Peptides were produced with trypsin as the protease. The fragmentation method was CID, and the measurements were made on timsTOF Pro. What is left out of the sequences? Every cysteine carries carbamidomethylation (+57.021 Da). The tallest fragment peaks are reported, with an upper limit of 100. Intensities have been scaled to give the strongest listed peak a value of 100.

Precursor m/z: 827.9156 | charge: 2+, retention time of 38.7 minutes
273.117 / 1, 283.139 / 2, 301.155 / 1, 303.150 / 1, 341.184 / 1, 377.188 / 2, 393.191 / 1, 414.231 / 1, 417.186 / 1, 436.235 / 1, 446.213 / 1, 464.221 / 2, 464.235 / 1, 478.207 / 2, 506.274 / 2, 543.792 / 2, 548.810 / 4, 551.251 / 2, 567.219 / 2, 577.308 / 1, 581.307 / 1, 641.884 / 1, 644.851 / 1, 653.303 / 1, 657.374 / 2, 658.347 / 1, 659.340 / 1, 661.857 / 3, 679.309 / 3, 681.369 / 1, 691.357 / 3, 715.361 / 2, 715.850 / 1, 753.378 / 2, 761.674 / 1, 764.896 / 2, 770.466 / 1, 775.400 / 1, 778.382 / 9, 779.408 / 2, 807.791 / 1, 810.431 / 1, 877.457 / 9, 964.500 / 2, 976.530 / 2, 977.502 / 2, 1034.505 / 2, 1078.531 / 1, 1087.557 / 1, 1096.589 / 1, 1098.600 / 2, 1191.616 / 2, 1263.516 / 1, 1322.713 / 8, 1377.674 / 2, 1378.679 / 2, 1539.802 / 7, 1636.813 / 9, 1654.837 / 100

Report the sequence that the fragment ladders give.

The precursor sits at m/z 827.9156 with charge 2+, so the neutral mass is 1653.817 Da.

y-ion ladder, read starting at the C-terminus, from H2O plus a proton (19.018):
y ion 393.191: +374.173 = a gap that this step does not resolve
y ion 506.274: +113.083 = L/I
y ion 577.308: +71.034 = A
y ion 691.357: +114.049 = N
y ion 976.530: +285.173 = a gap that this step does not resolve
y ion 1191.616: +215.086 = a gap, perhaps N + T, or Q + S
y ion 1539.802: +348.186 = a gap that this step does not resolve
Going from the last y ion to the whole peptide (MH+): 115.02 = D

b ladder as read from the N-terminus, with a proton (1.007) as the base:
b ion 301.155: +300.148 = a gap that this step does not resolve
b ion 464.221: +163.066 = Y
b ion 551.251: +87.030 = S
b ion 679.309: +128.058 = Q
b ion 778.382: +99.073 = V
b ion 877.457: +99.075 = V
b ion 964.500: +87.043 = S
b ion 1078.531: +114.031 = N
b ion 1377.674: +299.143 = a gap that this step does not resolve
Last b -> MH+ - H2O (whole peptide): 259.14 = a gap, perhaps K + M

b 301.155 plus y 1539.802 differs from the neutral mass plus two protons by 185.13 = a gap, perhaps G + K
b 1377.674 plus y 393.191 differs from the neutral mass plus two protons by 115.03 = D

So far the sequence reads D[gap 185.13]YSQVVSNALD[gap 259.14], with masses in place of the unread parts. L stands for leucine or isoleucine, which have the same mass.

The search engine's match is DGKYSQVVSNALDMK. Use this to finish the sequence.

- GK: calculated 185.116, observed 185.13
- MK: calculated 259.135, observed 259.14
Total: 1653.803 Da calculated, 1653.817 Da from the precursor.

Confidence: very high, 99%
Peak labels: b(3)-H2O = 283.14 | b(3) = 301.16 | y(3) = 393.19 | b(4)-H2O = 446.21 | b(4) = 464.22 | y(4) = 506.27 | y(10)-H2O^2 = 543.79 | b(5) = 551.25 | y(5) = 577.31 | b(6) = 679.31 | y(6) = 691.36 | b(7) = 778.38 | b(8) = 877.46 | b(9) = 964.50 | y(9) = 976.53 | b(10) = 1078.53 | y(10)-NH3 = 1087.56 | y(11) = 1191.62 | b(13) = 1377.67 | b(13) M+1 = 1378.68 | y(14) = 1539.80 | p = 1654.84